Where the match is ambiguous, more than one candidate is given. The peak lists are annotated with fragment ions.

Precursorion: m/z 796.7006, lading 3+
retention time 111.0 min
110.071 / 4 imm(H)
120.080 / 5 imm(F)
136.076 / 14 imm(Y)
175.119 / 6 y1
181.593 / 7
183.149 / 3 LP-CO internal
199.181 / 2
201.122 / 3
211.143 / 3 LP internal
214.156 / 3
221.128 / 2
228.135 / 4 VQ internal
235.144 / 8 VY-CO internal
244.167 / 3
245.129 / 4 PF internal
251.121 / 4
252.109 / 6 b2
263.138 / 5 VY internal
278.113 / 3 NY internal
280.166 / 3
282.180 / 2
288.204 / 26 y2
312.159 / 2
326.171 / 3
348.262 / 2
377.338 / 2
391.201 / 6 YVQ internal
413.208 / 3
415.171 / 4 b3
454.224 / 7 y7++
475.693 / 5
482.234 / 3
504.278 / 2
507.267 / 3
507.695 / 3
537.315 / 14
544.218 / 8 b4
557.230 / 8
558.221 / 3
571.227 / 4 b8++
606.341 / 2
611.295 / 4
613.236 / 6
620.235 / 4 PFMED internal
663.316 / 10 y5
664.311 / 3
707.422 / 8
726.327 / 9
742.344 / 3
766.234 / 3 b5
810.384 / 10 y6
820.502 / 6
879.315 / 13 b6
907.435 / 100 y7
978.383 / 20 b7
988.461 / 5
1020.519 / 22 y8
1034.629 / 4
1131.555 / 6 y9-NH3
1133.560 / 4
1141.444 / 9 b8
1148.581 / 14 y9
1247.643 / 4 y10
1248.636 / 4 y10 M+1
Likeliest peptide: HNYEC[Cysteinyl]LVYVQLPFMEDLR
Assignment confidence: fairly high, 90%
Other possibilities: none close
Intensity explained: 71%; Backbone bonds with an ion: 14 of 17; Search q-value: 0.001; From protein: X-ray repair cross-complementing protein 5 (XRCC5, P13010); Position in protein: 414-431; Stretches of unproven order: H1-N2, M14-D16

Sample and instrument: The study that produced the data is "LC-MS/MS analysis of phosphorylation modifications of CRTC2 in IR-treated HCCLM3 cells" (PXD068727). Sample organism: Homo sapiens. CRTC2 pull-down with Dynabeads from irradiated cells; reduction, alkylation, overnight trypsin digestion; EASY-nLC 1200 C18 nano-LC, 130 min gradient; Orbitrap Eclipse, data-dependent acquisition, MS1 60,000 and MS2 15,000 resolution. Conditions of this sample: strain: HCCLM3; material: cells; treatment: ionizing irradiation; extract: CRTC2 pull-down, tryptic digest. The proteins were cleaved with trypsin. Which instrument and fragmentation? Orbitrap Eclipse and HCD.